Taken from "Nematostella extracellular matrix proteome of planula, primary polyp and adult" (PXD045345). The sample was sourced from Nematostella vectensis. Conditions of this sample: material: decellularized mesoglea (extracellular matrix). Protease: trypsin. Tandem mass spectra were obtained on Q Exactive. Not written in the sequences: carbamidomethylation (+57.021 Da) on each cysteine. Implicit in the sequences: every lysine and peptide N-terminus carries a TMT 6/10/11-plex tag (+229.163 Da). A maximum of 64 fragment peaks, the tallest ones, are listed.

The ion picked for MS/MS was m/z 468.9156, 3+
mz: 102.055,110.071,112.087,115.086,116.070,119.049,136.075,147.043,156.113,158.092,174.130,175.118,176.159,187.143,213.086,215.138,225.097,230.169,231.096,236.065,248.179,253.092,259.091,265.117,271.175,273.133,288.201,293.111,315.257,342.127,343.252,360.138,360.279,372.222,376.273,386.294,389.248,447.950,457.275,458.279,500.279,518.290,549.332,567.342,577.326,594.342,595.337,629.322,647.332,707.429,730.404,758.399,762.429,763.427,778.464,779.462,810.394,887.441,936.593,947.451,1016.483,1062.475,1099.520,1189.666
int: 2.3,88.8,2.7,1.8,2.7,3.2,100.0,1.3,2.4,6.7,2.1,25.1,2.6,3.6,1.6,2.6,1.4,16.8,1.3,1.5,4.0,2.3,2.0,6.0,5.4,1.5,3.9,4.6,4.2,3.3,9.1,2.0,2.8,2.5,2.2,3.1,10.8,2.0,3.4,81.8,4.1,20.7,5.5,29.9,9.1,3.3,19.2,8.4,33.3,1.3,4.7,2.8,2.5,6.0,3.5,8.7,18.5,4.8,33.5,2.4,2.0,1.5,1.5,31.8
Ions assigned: 175.118 -> y1 | 288.201 -> y2 | 389.248 -> y3 | 518.290 -> y4 | 647.332 -> y5 | 810.394 -> y6 | 947.451 -> y7 | 1062.475 -> y8 | 343.252 -> b1 | 458.279 -> b2 | 595.337 -> b3 | 758.399 -> b4 | 887.441 -> b5 | 1016.483 -> b6 | 158.092 -> y1-NH3 | 271.175 -> y2-NH3 | 372.222 -> y3-NH3 | 500.279 -> y4-H2O | 629.322 -> y5-H2O | 577.326 -> b3-H2O | 1099.520 -> b7-H2O | 315.257 -> a1 | 567.342 -> a3 | 730.404 -> a4 | 187.143 -> int. TL-CO | 213.086 -> int. ET-H2O | 215.138 -> int. TL | 225.097 -> int. DH-CO | 231.096 -> int. ET | 253.092 -> int. DH | 259.091 -> int. EE | 265.117 -> int. YE-CO | 293.111 -> int. YE | 342.127 -> int. EET-H2O | 360.138 -> int. EET | 102.055 -> Imm-E | 110.071 -> Imm-H | 112.087 -> Imm-R-NH3 | 136.075 -> Imm-Y | 230.169 -> tag ion
What it could be:
1) IDHYEETLR (prob. 99%)
PTMs: only the fixed ones; Chemical formula: C59[13C]4H98N15[15N]O20; Matched intensity: 81%; Bond coverage: 8 of 8; From protein: Uncharacterized protein (NEMVEDRAFT_v1g216943, A7SSV7); Taxon: Nematostella vectensis; Measured neutral mass: 1403.725 Da